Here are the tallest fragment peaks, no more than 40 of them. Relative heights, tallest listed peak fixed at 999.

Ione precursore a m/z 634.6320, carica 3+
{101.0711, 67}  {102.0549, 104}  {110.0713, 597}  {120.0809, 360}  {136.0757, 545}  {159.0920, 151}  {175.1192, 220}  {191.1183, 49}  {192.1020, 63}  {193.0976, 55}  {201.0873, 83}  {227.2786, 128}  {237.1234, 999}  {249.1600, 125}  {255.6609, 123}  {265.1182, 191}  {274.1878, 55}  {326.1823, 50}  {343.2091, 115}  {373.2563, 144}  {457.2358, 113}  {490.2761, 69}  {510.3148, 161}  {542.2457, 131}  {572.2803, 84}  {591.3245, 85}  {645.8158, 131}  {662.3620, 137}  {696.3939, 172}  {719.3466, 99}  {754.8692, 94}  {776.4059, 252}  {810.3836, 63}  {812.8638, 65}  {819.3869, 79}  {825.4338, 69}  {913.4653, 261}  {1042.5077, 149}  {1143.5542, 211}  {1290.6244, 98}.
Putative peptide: TYEAFFTEHNATFPAR
Conf.: 99%
Calculated monoisotopic mass: 1900.8744 Da
Error: -0.1 ppm
Bond coverage: 13 of 15
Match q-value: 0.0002
Specificity: one end was not made by the enzyme
Assignments: {"175.12": "y1", "343.21": "y3", "490.28": "y4", "591.32": "y5", "662.36": "y6", "776.41": "y7", "913.47": "y8", "457.24": "y8 2+", "1042.51": "y9", "1143.55": "y10", "572.28": "y10 2+", "1290.62": "y11", "645.82": "y11 2+", "719.35": "y12 2+", "754.87": "y13 2+", "819.39": "y14 2+", "265.12": "b2", "326.18": "y3-NH3", "810.38": "y14-H2O 2+", "237.12": "a2", "201.09": "internal EA", "102.05": "immonium E", "110.07": "immonium H", "120.08": "immonium F", "136.08": "immonium Y"}

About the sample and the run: Digestion: trypsin. Fragmentation technique: HCD.